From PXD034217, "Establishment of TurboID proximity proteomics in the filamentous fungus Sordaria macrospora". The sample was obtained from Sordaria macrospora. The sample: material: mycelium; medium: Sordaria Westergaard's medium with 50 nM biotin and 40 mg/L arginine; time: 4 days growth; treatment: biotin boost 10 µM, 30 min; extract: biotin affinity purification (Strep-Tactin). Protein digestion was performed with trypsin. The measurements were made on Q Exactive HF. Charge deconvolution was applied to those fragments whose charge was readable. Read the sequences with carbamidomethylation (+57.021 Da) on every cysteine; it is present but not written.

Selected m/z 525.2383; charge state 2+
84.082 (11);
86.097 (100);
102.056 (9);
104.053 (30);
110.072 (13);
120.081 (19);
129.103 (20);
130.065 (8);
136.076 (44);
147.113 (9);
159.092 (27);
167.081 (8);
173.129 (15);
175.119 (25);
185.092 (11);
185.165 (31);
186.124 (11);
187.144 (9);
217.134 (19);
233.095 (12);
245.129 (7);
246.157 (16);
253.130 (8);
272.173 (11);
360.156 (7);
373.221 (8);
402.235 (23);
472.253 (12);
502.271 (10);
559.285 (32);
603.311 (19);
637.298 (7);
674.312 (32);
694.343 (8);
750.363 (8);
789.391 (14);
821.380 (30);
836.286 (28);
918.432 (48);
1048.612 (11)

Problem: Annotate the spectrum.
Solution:
175.119  y1 +R
246.157  y2 +A
472.253  y4 +PE
559.285  y5 +S
674.312  y6 +D
821.380  y7 +F
918.432  y8 +P
360.156  internal PFD
102.056  immonium E
104.053  immonium M
120.081  immonium F

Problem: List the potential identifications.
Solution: MPFDSPEAR, high, 99%